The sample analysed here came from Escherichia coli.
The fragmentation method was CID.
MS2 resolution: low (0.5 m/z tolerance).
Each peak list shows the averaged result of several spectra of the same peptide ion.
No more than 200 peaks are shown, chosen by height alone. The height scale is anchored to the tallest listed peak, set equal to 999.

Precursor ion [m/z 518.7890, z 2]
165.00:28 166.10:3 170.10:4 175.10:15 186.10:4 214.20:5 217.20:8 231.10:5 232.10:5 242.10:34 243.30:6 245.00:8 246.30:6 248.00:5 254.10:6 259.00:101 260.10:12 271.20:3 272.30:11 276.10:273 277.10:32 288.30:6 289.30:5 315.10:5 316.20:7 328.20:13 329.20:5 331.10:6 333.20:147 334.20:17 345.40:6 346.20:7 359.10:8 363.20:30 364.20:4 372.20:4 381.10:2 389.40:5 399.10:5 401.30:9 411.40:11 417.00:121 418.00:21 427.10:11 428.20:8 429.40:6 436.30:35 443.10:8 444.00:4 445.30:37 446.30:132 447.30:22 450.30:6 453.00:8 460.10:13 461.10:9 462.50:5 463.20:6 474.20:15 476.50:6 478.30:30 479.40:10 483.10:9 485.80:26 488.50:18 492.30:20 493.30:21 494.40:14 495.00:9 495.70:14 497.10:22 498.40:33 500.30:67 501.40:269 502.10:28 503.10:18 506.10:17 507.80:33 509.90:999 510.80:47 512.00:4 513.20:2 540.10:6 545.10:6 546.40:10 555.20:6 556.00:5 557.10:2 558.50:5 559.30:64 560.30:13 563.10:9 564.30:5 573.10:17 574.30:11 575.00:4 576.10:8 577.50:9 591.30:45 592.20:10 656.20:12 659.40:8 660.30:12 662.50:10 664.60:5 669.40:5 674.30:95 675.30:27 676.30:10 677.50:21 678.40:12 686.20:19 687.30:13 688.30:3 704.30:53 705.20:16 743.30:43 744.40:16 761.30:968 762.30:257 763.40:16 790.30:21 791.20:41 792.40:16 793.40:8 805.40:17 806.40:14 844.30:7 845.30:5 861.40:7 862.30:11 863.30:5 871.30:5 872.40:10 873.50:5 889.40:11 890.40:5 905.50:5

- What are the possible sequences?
  M[Oxidation]KSEVLSVK
P(correct): 99%
Could also be: none

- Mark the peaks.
  333.20: y3 +SVK
446.30: y4 +L
674.30: y6 +EV
761.30: y7 +S
445.30: y8^2 +K
276.10: b2 +M[Oxidation]K
363.20: b3 +S
591.30: b5 +EV
704.30: b6 +L
791.20: b7 +S
743.30: y7-H2O
259.00: b2-NH3
509.90: precursor-H2O^2
364.20: b3 isotope
447.30: y4 isotope
592.20: b5 isotope
675.30: y6 isotope
705.20: b6 isotope
744.40: y7-H2O isotope
762.30: y7 isotope

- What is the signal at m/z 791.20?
  The peak at m/z 791.20 belongs to b7, i.e. the first 7 residues (MKSEVLS), charge 1+.

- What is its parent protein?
  Inner membrane symporter YicJ (yicJ, P31435), residues 1 to 9.

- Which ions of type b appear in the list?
  b2, b3, b5, b6 and b7.

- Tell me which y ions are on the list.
  y3, y4, y6, y7 and y8.